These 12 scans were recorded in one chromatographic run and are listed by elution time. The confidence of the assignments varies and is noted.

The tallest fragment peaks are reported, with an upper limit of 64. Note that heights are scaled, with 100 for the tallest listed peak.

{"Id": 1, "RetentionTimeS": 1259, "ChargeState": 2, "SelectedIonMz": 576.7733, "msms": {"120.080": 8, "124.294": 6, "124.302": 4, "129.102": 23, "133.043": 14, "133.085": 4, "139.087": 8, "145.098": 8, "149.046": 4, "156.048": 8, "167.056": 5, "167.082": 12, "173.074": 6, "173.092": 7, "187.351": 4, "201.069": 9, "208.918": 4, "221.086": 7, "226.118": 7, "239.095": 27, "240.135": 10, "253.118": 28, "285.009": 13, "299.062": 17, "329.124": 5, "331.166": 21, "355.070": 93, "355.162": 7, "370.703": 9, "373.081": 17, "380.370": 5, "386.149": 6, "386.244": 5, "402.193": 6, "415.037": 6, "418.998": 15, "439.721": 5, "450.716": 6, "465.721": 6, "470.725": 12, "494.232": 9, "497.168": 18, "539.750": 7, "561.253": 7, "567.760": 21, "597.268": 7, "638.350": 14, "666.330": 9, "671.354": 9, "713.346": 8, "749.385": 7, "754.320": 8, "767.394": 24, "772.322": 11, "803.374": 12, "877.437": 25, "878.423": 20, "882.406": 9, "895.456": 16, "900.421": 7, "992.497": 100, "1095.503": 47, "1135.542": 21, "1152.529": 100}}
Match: GCPQEKEKSF [99%]
Monoisotopic mass: 1151.5281 Da
Share of listed intensity explained: 51%
From protein: Integrin beta-3 (ITGB3, P05106)
Residues: 431-440
Observed mass: 1151.532 Da
Order taken from the database: K6-E7
Peak identities: y2 253.118, y5 638.350, y6 767.394, y7 895.456, y8 992.497, y9 1095.503, b4 386.149, b7 772.322, b8 900.421, b8++ 450.716, b9++ 494.232, y6-H2O 749.385, y7-H2O 877.437, y7-NH3 878.423, y7-NH3++ 439.721, y9-NH3++ 539.750, b7-H2O 754.320, b8-H2O 882.406, a2 133.043, precursor-H2O++ 567.760, precursor 1152.529, PQE internal 355.162, Imm-F 120.080

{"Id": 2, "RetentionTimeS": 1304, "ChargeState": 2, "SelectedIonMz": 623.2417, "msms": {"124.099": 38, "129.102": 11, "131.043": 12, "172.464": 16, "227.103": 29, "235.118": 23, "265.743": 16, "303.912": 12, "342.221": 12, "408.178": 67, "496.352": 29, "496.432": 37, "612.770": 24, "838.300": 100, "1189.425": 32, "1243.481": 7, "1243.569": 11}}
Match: unknown
Observed mass: 1244.469 Da

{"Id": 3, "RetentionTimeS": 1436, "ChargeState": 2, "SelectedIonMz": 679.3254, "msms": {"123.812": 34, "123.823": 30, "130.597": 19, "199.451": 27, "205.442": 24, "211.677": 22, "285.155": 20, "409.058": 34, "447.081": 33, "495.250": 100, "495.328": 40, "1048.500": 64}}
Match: not identified
Observed mass: 1356.636 Da

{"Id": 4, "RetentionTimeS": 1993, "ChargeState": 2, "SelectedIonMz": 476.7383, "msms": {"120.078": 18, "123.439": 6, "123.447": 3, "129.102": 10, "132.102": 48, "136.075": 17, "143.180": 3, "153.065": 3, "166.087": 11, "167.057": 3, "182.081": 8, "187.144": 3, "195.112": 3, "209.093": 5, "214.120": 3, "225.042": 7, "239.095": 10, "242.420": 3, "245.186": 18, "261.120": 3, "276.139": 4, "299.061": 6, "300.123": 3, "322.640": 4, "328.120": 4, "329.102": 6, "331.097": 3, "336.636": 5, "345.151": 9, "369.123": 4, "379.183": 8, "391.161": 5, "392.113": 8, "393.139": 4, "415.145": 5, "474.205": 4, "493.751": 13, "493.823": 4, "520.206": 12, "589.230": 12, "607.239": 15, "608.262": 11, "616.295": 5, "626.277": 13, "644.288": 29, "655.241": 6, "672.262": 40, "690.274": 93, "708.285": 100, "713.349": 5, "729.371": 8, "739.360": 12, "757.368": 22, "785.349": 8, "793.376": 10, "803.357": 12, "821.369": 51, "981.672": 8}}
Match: KM(ox)DESTLL [98%]
Monoisotopic mass: 951.4583 Da
Share of listed intensity explained: 58%
From protein: TraB domain-containing protein (TRABD, Q9H4I3)
Residues: 116-123
Observed mass: 951.462 Da
Order taken from the database: K1-M2
Peak identities: y1 132.102, y2 245.186, b2 276.139, b3 391.161, b4 520.206, b5 607.239, b6 708.285, b7 821.369, b5-H2O 589.230, b6-CH4SO 644.288, b6-H2O 690.274, b7-CH4SO 757.368, b7-H2O 803.357, a7 793.376, M(ox)DE internal 392.113

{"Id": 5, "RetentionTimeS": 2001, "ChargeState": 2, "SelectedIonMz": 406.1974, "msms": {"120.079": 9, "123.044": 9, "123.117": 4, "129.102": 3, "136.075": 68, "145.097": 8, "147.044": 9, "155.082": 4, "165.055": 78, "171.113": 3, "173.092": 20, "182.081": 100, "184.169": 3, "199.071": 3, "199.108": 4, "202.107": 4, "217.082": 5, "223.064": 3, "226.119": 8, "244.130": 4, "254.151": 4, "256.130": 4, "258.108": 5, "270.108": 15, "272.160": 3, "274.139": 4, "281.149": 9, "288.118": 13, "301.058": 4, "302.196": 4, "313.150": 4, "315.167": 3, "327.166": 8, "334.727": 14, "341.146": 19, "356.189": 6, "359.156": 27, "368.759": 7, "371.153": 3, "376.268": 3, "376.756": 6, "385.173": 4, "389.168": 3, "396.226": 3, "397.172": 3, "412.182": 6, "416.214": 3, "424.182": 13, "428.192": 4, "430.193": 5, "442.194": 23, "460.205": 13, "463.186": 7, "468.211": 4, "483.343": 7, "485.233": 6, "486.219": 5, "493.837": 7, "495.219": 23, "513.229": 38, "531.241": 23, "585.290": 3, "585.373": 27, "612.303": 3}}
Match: TAADTAVY [95%]
Monoisotopic mass: 810.3759 Da
Share of listed intensity explained: 56%
Observed mass: 810.380 Da
Order taken from the database: T1-A2
Peak identities: y1 182.081, y2 281.149, b2 173.092, b3 244.130, b4 359.156, b5 460.205, b6 531.241, b2-H2O 155.082, b3-H2O 226.119, b4-H2O 341.146, b5-H2O 442.194, b6-H2O 513.229, b7-H2O 612.303, a2 145.097, AV internal 171.113, DT-H2O internal 199.071, DT internal 217.082, TAV-H2O internal 254.151, AAD internal 258.108, ADT-H2O internal 270.108, TAV internal 272.160, ADT internal 288.118, Imm-Y 136.075

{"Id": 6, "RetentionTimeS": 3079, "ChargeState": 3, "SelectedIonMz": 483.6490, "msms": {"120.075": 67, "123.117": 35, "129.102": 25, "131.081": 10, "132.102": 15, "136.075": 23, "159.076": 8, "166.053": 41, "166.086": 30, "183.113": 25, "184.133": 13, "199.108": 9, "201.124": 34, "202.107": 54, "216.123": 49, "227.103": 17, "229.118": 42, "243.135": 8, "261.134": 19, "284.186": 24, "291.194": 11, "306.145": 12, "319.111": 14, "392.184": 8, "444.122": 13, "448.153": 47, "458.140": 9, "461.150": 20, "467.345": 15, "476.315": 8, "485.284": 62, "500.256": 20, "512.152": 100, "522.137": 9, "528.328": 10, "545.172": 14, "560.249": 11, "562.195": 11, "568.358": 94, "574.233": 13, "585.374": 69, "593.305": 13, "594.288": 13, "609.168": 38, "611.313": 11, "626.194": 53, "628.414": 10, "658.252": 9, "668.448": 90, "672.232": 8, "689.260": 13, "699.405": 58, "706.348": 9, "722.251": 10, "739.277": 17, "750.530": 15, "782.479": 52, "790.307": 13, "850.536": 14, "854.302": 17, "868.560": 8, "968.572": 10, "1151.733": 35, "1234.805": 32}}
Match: no peptide assigned
Observed mass: 1447.925 Da

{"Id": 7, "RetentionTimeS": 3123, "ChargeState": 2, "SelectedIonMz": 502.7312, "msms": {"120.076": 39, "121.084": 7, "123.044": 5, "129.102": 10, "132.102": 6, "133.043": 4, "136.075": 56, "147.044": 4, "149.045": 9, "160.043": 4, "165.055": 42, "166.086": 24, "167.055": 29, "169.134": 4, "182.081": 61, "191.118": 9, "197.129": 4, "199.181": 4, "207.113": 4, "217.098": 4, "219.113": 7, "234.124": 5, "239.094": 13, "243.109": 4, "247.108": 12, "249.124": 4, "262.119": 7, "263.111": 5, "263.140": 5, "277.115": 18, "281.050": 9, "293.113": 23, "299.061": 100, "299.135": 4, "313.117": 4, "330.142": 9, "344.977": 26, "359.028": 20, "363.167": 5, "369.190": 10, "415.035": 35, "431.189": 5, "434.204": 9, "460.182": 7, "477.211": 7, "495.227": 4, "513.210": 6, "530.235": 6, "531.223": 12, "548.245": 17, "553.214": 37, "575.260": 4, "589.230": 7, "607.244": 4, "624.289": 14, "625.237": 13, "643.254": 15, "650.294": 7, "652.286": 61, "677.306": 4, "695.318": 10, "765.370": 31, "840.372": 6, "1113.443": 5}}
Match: no peptide assigned
Observed mass: 1003.448 Da

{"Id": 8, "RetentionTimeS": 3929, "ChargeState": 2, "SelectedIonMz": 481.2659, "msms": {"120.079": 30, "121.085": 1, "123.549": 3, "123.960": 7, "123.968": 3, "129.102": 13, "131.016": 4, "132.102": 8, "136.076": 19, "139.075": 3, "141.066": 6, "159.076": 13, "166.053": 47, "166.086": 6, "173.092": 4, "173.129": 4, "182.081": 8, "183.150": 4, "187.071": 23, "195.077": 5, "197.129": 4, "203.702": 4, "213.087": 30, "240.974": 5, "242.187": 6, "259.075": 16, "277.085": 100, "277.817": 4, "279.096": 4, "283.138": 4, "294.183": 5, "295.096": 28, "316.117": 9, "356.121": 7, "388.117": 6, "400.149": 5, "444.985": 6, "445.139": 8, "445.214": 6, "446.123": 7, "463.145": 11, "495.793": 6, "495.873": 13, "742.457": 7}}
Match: not identified
Observed mass: 960.517 Da

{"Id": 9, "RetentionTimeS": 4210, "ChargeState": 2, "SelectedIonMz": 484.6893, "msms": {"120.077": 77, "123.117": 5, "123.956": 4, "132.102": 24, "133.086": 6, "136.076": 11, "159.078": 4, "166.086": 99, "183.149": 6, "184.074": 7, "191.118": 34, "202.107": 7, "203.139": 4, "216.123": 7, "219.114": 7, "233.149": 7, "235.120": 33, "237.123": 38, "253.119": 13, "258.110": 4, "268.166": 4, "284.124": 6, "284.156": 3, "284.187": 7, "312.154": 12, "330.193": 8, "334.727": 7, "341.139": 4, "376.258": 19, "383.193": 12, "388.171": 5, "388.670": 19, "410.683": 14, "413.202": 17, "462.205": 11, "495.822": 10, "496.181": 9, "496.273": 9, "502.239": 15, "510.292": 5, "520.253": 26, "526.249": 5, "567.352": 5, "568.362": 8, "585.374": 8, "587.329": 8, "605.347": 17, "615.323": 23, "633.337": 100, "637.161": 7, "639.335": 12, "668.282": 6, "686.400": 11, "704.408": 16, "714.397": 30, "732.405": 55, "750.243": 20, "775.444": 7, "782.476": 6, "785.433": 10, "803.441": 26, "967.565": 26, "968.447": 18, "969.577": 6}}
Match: none found
Observed mass: 967.364 Da

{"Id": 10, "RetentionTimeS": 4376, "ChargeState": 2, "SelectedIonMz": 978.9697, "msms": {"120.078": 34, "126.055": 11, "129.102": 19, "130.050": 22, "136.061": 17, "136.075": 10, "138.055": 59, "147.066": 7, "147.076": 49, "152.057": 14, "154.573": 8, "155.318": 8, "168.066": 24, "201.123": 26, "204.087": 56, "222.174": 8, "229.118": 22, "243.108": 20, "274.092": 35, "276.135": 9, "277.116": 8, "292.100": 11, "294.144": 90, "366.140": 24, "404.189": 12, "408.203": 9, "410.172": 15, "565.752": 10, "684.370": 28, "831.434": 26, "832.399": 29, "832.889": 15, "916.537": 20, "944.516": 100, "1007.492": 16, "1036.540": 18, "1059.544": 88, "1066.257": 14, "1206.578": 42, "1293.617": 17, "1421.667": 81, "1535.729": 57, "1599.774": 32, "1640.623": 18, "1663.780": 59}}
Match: DLADLRFLDM(ox)SQNQFQ [99%]
Monoisotopic mass: 1955.9047 Da
Share of listed intensity explained: 66%
From protein: Transforming growth factor beta activator LRRC33 (NRROS, Q86YC3)
Residues: 326-341
Observed mass: 1955.925 Da
Order taken from the database: D1-L2, A3-R6
Peak identities: y1 147.076, y2 294.144, b2 229.118, b6 684.370, b7 831.434, b8 944.516, b9 1059.544, b10 1206.578, b11 1293.617, b12 1421.667, b13 1535.729, b14 1663.780, b14++ 832.399, y1-NH3 130.050, y2-H2O 276.135, y2-NH3 277.116, y3-H2O 404.189, b14-CH4SO 1599.774, a2 201.123, QN internal 243.108, Imm-F 120.078

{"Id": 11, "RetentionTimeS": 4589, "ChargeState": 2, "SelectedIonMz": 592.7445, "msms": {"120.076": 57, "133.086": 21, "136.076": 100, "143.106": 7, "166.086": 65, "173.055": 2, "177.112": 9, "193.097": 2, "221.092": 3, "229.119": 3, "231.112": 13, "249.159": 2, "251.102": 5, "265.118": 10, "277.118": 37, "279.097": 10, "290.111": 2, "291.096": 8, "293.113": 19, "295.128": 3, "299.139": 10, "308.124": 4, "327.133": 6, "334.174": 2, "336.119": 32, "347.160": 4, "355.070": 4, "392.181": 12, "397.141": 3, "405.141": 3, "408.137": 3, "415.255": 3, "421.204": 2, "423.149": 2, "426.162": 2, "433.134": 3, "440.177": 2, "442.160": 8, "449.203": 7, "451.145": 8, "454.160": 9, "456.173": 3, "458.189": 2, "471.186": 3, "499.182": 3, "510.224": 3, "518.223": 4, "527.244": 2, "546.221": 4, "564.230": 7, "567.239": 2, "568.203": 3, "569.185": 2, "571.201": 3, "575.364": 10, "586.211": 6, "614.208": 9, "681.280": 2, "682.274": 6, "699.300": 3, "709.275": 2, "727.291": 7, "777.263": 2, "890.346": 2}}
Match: DGYIDYYEF [98%]
Monoisotopic mass: 1183.4710 Da
Share of listed intensity explained: 62%
Observed mass: 1183.474 Da
Order taken from the database: D1-G2
Peak identities: y1 166.086, y2 295.128, y3 458.189, b2 173.055, b3 336.119, b4 449.203, b5 564.230, b6 727.291, y2-H2O 277.118, y3-H2O 440.177, b5-H2O 546.221, b6-H2O 709.275, a3 308.124, a6 699.300, GY-CO internal 193.097, GY internal 221.092, ID internal 229.119, DY-CO internal 251.102, YE-CO internal 265.118, DY internal 279.097, YE internal 293.113, YY-CO internal 299.139, YY internal 327.133, GYI internal 334.174, YID internal 392.181, DYY internal 442.160, YYE internal 456.173, DYYE internal 571.201, Imm-Y 136.076

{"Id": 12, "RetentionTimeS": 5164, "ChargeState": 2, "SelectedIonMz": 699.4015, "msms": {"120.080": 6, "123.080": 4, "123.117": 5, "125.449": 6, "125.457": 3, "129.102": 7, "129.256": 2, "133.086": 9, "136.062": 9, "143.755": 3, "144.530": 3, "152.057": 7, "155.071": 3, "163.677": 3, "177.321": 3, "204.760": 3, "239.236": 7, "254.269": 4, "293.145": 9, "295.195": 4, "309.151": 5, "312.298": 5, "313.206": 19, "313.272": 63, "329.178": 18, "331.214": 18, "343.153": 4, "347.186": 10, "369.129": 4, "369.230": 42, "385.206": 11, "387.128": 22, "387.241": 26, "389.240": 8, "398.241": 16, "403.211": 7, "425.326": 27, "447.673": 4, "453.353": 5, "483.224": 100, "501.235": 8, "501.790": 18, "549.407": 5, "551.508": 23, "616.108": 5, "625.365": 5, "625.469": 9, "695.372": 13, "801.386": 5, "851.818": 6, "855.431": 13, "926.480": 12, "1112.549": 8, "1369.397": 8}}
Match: no reliable match
Observed mass: 1396.788 Da

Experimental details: Sample: Homo sapiens. The study identifies influenza B virus peptides presented by HLA-B*07:02, -B*08:01 and -B*35:01, using C1R B-lymphoblastoid cells transfected with each allele, infected with influenza B or left uninfected, and profiling HLA class I immunopeptidomes. This deposit holds the uninfected C1R.B*07:02 and C1R.B*35:01 samples, each split into 9 peptide fraction pools. The sample: strain: C1R.B*35:01; material: B-lymphoblastoid cells; genotype: transfected with HLA-B*35:01; treatment: uninfected; extract: HLA class I peptides immunopurified with W6/32 antibody; fraction: pool 7. Digestion protocol: none (no protease). Data acquired on Q Exactive.